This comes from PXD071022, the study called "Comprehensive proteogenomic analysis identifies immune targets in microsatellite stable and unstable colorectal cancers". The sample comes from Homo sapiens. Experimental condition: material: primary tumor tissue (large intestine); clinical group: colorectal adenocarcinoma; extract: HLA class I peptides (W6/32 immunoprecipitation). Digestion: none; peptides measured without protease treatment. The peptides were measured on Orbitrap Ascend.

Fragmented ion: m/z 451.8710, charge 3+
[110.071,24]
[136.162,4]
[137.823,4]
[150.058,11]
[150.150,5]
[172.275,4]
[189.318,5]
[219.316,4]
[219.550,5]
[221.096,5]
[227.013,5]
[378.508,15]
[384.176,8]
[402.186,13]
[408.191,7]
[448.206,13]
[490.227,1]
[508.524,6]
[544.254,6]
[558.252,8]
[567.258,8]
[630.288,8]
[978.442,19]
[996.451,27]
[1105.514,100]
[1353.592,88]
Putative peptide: RESQEHQTHAM - confident, 99%
Modifications: none
Molecular formula: C53H84N20O20S
Precursor error: +1.5 ppm
Share of listed intensity explained: 54%
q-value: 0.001
Protein match: E3 ubiquitin-protein ligase TRIM4 (TRIM4, Q9C037)
Residues: 110-120
Measured neutral mass: 1352.591 Da
Peak annotations:
[110.071,24] imm. H
[136.162,4] ?
[137.823,4] ?
[150.058,11] y1
[150.150,5] ?
[172.275,4] ?
[189.318,5] ?
[219.316,4] ?
[219.550,5] ?
[221.096,5] y2
[227.013,5] ?
[378.508,15] ?
[384.176,8] b6^2
[402.186,13] ?
[408.191,7] ?
[448.206,13] b7^2
[490.227,1] ?
[508.524,6] ?
[544.254,6] ?
[558.252,8] b9-18^2
[567.258,8] b9^2
[630.288,8] b5
[978.442,19] b8-18
[996.451,27] b8
[1105.514,100] ?
[1353.592,88] p